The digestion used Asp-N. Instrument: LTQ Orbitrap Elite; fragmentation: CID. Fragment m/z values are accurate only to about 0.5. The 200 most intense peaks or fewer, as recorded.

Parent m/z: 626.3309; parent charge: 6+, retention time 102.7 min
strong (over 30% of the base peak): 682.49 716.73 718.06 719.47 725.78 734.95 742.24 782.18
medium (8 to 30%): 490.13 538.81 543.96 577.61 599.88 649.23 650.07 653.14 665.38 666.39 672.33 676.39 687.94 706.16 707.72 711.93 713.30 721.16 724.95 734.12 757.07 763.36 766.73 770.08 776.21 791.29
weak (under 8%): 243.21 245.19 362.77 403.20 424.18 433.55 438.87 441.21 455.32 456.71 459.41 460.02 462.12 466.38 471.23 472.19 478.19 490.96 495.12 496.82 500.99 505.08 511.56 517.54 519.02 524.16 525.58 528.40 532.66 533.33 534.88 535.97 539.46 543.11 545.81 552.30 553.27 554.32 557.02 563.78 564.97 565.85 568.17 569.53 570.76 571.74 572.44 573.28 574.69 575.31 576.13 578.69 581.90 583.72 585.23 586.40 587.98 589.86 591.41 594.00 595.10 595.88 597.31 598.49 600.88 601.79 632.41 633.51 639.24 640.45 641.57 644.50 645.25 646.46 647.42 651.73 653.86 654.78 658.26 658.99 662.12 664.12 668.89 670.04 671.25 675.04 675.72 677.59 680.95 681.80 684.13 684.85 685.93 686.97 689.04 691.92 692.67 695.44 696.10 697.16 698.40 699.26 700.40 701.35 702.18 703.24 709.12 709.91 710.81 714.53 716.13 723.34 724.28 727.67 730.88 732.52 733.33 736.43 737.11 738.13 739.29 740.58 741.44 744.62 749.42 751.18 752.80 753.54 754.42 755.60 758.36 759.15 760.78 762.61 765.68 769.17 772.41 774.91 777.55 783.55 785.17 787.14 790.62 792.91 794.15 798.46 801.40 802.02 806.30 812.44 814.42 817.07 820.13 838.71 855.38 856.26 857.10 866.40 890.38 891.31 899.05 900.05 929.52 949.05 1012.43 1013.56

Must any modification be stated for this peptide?
Yes, the peptide has carbamidomethylation on C10.

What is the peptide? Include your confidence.
DEKKFNPFMC(+57.02)LGLESVQKAVGSSDPITVMKKLR
Match confidence: 99%

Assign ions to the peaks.
577.61  y16^3
649.23  b10^2
653.14  y18^3
682.49  y19^3
687.94  y12^2
706.16  b11^2
716.73  y13^2
718.06  b18^3
782.18  y22^3

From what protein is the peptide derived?
Probable hydroxyacylglutathione hydrolase glo2 (glo2, Q9UT36), residues 218 to 250.